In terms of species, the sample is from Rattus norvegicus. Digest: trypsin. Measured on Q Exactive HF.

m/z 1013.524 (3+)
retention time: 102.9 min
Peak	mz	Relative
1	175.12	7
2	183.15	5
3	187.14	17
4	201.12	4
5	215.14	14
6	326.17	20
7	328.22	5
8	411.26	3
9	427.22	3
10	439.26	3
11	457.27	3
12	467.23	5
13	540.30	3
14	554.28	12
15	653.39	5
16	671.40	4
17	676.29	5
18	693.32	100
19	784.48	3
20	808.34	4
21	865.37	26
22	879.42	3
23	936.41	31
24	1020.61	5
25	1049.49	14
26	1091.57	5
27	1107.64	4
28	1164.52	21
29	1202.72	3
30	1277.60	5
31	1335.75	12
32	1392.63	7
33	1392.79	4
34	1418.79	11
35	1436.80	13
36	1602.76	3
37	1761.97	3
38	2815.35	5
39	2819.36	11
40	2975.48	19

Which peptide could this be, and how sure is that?
TLLETLLVHSLDTPLDIDIAGDPEYER 0.99

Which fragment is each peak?
693.32 -> y5; 936.41 -> y8; 865.37 -> y7; 1164.52 -> y10; 326.17 -> internal PLD; 187.14 -> a2; 215.14 -> b2; 1049.49 -> y9; 1436.80 -> b13; 1335.75 -> b12; 554.28 -> internal PLDID; 1418.79 -> b13-H2O; 175.12 -> y1; 1392.63 -> y12; 467.23 -> y3; 1020.61 -> b9; 676.29 -> y5-NH3; 1277.60 -> y11; 328.22 -> b3; 653.39 -> b6-H2O; 201.12 -> internal SL; 1107.64 -> b10; 808.34 -> y6; 671.40 -> b6; 1761.97 -> b16; 784.48 -> b7; 439.26 -> b4-H2O; 1602.76 -> y14; 457.27 -> b4; 427.22 -> internal LDTP; 1202.72 -> b11-H2O; 540.30 -> b5-H2O

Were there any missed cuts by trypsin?
No.

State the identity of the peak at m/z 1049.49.
That's y9 at m/z 1049.49, in other words the last 9 residues (IAGDPEYER), charge 1+.

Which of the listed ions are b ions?
b2, b3, b4, b6, b7, b9, b10, b12, b13 and b16.

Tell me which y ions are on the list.
y1, y3, y5, y6, y7, y8, y9, y10, y11, y12 and y14.